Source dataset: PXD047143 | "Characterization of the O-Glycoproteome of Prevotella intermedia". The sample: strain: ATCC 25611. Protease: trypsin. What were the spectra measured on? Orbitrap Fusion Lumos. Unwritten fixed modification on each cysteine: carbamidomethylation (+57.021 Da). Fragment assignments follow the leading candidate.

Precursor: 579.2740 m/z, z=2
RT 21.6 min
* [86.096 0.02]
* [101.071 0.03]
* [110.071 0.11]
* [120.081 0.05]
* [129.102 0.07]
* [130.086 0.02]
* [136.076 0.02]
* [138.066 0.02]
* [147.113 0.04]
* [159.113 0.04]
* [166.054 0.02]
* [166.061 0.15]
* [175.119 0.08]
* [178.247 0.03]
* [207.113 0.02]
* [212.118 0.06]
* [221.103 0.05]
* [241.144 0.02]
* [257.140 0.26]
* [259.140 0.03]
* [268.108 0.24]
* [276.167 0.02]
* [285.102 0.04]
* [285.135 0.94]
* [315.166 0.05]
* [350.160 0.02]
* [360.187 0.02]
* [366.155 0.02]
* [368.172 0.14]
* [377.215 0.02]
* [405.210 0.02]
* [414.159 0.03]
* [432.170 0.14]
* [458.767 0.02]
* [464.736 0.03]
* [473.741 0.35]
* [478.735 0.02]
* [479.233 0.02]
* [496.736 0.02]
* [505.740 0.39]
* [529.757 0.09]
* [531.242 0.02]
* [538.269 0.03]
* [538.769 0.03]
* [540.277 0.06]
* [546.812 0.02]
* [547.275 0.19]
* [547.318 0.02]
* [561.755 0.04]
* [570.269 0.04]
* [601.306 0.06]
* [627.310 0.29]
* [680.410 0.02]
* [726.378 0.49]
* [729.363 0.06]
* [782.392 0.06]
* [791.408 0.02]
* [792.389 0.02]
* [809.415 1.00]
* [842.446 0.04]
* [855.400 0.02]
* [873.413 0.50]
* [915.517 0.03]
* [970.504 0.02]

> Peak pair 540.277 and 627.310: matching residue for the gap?
It works out to 87.033, which fits serine (S) (residue mass 87.032).

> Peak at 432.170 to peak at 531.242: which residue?
Delta = 99.072; match: valine (V) (residue mass 99.068).

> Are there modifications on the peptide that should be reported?
Yes, this peptide carries oxidation on M3.

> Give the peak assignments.
- y1 +R, 175.119
- y2 +T, 276.167
- y3 +T, 377.215
- y4 +Y, 540.277
- y5 +S, 627.310
- y6 +V, 726.378
- y7 +M[Oxidation], 873.413
- y8++ +H, 505.740
- b2 +FH, 285.135
- b3 +M[Oxidation], 432.170
- b4 +V, 531.242
- y2-NH3, 259.140
- y3-NH3, 360.187
- y7-CH4SO, 809.415
- y7-H2O, 855.400
- y8-CH4SO++, 473.741
- y8-H2O++, 496.736
- b3-CH4SO, 368.172
- b3-H2O, 414.159
- a2, 257.140
- precursor-CH4SO++, 547.275
- precursor-H2O++, 570.269
- int(HM[Oxidation]), 285.102
- imm. H, 110.071
- imm. F, 120.081
- imm. Y, 136.076

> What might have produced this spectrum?
FHM[Oxidation]VSYTTR
Chance of being right: 99%
Other candidates: none
Probable second peptide in the scan: SVQIQGSNPAR [z=2] - b3 315.166, y6 601.306, y7 729.363, y8 842.446, y9 970.504